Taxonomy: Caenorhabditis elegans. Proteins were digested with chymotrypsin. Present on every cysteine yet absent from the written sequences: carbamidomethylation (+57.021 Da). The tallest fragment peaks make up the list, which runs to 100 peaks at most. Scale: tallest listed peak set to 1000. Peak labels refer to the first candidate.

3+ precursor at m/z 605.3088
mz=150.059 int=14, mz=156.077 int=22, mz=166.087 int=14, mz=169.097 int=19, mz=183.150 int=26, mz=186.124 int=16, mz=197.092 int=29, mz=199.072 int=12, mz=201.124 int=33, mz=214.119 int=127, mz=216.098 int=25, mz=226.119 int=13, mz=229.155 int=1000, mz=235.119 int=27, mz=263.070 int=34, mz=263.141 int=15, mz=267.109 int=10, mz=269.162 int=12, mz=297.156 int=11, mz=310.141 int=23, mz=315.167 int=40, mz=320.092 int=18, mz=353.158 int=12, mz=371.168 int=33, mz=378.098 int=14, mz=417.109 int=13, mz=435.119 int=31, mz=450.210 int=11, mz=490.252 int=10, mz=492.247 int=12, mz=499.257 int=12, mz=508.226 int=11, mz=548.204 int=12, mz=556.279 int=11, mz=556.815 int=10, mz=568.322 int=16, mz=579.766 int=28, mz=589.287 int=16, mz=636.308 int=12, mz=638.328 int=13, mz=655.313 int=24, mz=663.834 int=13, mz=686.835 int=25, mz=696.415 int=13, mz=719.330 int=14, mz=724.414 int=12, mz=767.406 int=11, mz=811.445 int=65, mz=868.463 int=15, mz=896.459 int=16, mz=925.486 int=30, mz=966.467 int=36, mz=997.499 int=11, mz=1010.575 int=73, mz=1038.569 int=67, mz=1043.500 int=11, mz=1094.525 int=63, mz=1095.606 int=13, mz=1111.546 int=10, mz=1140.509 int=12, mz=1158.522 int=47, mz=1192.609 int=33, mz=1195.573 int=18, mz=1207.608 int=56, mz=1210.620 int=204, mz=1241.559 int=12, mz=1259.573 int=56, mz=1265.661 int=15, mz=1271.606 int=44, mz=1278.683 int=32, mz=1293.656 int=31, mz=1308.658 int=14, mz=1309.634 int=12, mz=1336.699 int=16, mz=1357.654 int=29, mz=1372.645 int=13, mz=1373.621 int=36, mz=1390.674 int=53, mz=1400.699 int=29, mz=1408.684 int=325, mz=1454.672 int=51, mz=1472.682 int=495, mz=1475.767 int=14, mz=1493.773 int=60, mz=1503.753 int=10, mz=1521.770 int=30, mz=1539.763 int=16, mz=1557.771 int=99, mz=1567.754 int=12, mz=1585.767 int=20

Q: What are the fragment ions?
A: y(2) at 229.155, y(6) at 719.330, b(2) at 214.119, b(3) at 315.167, b(5) at 568.322, b(6) at 696.415, b(7) at 811.445, b(8) at 868.463, b(9) at 925.486, b(10) at 1038.569, b(12) at 1210.620, b(13) at 1357.654, b(14) at 1472.682, b(15) at 1585.767, b(2)-NH3 at 197.092, b(3)-H2O at 297.156, b(12)-H2O at 1192.609, b(13)-CH4SO at 1293.656, b(14)-CH4SO at 1408.684, b(14)-H2O at 1454.672, b(15)-CH4SO at 1521.770, b(15)-H2O at 1567.754, a(2) at 186.124, a(10) at 1010.575, a(15) at 1557.771, int NT at 216.098, int DM[+15.9949] at 263.070, int GDM[+15.9949] at 320.092, int DM[+15.9949]D at 378.098, int GDM[+15.9949]D at 435.119

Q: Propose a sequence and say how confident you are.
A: VNTPRKDGGLGDM[+15.9949]DIPL
Estimated confidence: 99%

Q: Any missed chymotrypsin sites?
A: The count is 1, after L10.

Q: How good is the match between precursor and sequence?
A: The m/z should be 605.3086 in theory, so the error is +0.3 ppm.

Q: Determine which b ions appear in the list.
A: b2, b3, b5, b6, b7, b8, b9, b10, b12, b13, b14 and b15.